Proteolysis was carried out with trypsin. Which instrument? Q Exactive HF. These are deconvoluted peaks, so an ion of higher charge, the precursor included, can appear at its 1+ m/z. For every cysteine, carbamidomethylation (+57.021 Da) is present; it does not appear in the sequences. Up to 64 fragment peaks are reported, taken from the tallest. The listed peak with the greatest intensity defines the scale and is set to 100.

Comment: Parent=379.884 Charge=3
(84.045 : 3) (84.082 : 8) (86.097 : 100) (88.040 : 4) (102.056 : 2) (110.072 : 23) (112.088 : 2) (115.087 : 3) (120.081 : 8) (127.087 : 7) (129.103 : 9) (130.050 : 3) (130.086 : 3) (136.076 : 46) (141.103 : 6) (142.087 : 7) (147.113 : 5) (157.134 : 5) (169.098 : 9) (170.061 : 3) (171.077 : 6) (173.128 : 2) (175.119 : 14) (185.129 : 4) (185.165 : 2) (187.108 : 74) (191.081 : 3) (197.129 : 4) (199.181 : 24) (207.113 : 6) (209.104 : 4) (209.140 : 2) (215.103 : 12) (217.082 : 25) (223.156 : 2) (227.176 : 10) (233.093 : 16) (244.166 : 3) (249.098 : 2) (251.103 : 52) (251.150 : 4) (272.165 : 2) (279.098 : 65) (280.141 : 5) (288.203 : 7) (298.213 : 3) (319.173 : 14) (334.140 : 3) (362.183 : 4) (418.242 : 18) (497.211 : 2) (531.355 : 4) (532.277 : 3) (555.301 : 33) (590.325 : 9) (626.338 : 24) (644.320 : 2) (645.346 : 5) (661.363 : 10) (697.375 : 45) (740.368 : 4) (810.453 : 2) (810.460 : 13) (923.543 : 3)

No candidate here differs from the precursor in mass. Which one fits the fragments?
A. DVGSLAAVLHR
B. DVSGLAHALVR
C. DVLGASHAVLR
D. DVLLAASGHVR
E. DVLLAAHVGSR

E = DVLLAAHVGSR. b and y ions matched to peaks: 3 for A, 3 for B, 5 for C, 7 for D and 9 for E.

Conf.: 99%
Fragment matches:
immonium L/I 86.097
a2 187.108
y7 697.375
y5 555.301
int(LL-CO) 199.181
y6 626.338
immonium H 110.072
y4 418.242
y3 319.173
y1 175.119
y8 810.460
b2 215.103
int(LL) 227.176
int(AAH) 280.141
int(LA-CO) 157.134
int(LA) 185.129
int(AH) 209.104
a1 88.040
int(LLA) 298.213
y9 923.543
immonium R-NH3 112.088